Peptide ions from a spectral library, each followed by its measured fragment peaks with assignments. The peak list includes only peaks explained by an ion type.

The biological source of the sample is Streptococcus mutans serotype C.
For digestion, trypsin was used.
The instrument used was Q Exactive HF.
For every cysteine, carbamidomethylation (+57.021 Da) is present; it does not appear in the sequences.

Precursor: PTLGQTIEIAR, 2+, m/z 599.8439
[84.045,68] [immonium E-H2O]
[86.097,457] [immonium L/I]
[101.071,67] [immonium Q]
[102.055,17] [immonium E]
[158.092,28] [y1-NH3]
[171.113,425] [a2]
[175.119,131] [y1]
[181.097,457] [b2-H2O]
[186.087,17] [internal GQ]
[187.144,175] [internal TL-CO]
[197.129,15] [internal TL-H2O]
[199.108,432] [b2]
[215.138,97] [internal TL]
[246.156,60] [y2]
[287.134,15] [internal GQT]
[294.180,141] [b3-H2O]
[299.172,17] [internal LGQ]
[312.192,45] [b3]
[344.182,16] [internal TIE]
[359.239,95] [y3]
[369.214,35] [b4]
[400.222,15] [internal TLGQ]
[406.737,34] [y7-H2O²⁺]
[488.281,135] [y4]
[580.307,19] [b6-H2O]
[702.414,415] [y6]
[812.460,18] [y7-H2O]
[813.448,48] [y7-NH3]
[830.474,192] [y7]
[869.487,17] [y8-H2O]
[870.469,76] [y8-NH3]
[887.495,1000] [y8]
[983.547,46] [y9-NH3]
[1000.579,768] [y9]
[1083.610,41] [y10-H2O]
[1101.625,436] [y10]
Confidence: near certain

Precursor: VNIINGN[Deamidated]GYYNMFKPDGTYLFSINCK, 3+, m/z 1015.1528
[214.118,1000] [b2]
[228.134,84] [internal NI]
[275.082,36] [internal NC]
[276.170,35] [internal FK]
[278.115,30] [internal YN]
[299.208,48] [a3]
[307.143,127] [y2]
[327.202,376] [b3]
[341.217,31] [internal NII]
[393.156,14] [internal NMF]
[404.160,56] [y3-NH3]
[409.151,11] [internal YNM]
[421.186,200] [y3]
[440.288,31] [b4]
[534.268,48] [y4]
[604.277,12] [y5-NH3]
[621.303,160] [y5]
[647.298,12] [internal PDGTYL]
[768.372,115] [y6]
[881.458,71] [y7]
[1044.510,39] [y8]
[1049.483,15] [y17²⁺]
[1159.526,50] [y19²⁺]
[1202.583,94] [y10]
[1217.047,18] [y20²⁺]
[1245.544,45] [y21²⁺]
[1294.056,29] [y22-NH3²⁺]
[1302.570,32] [y22²⁺]
[1317.600,33] [y11]
[1396.653,16] [y12-H2O]
[1414.665,494] [y12]
[1542.753,85] [y13]
[1689.815,62] [y14]
Confidence: very likely

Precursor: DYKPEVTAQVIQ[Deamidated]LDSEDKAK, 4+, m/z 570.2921
[173.092,103] [internal TA]
[185.164,388] [internal VI-CO]
[200.103,463] [internal AQ]
[200.139,330] [y2-H2O]
[201.124,155] [y2-NH3]
[213.160,227] [internal VI]
[215.139,358] [internal IQ[Deamidated]-CO]
[217.082,103] [internal SE]
[218.151,173] [y2]
[227.101,331] [internal PE]
[228.134,89] [internal QV]
[229.118,92] [internal EV]
[243.134,281] [internal IQ[Deamidated]]
[244.130,254] [internal DK]
[251.102,428] [a2]
[299.172,196] [internal AQV]
[301.150,194] [internal TAQ]
[326.171,276] [internal PEV]
[346.244,320] [y3]
[408.199,187] [b7-H2O²⁺]
[443.715,85] [b8-H2O²⁺]
[453.234,178] [y8²⁺]
[461.271,208] [y4]
[508.751,253] [y9-H2O²⁺]
[633.288,466] [b5]
[677.347,495] [y6]
[679.352,198] [y12-NH3²⁺]
[732.352,583] [b6]
[792.372,803] [y7]
[815.390,318] [b7-H2O]
[904.434,88] [b8]
[905.457,1000] [y8]
[1016.493,213] [y9-H2O]
[1032.495,197] [b9]
[1034.501,811] [y9]
[1147.586,472] [y10]
[1246.640,149] [y11]
Confidence: very likely

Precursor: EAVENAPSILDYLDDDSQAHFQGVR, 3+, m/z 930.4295
[201.087,955] [b2]
[226.081,217] [internal EN-H2O]
[229.118,403] [internal VE]
[244.093,162] [internal EN]
[280.166,222] [internal PSI-H2O]
[282.145,233] [b3-H2O]
[298.177,484] [internal PSI]
[300.156,281] [b3]
[331.213,236] [y3]
[343.162,222] [internal VEN]
[411.259,156] [internal PSIL]
[459.267,434] [y4]
[596.269,277] [b6-H2O]
[606.343,282] [y5]
[743.396,502] [y6]
[814.430,238] [y7]
[939.925,185] [y16²⁺]
[1029.518,767] [y9]
[1088.513,264] [y19²⁺]
[1089.009,564] [y19²⁺+i]
[1144.540,493] [y10]
[1259.563,727] [y11]
[1374.589,1000] [y12]
[1487.674,798] [y13]
[1650.746,260] [y14]
[1765.756,529] [y15]
[1766.763,698] [y15+i]
[1878.835,226] [y16]
Confidence: very likely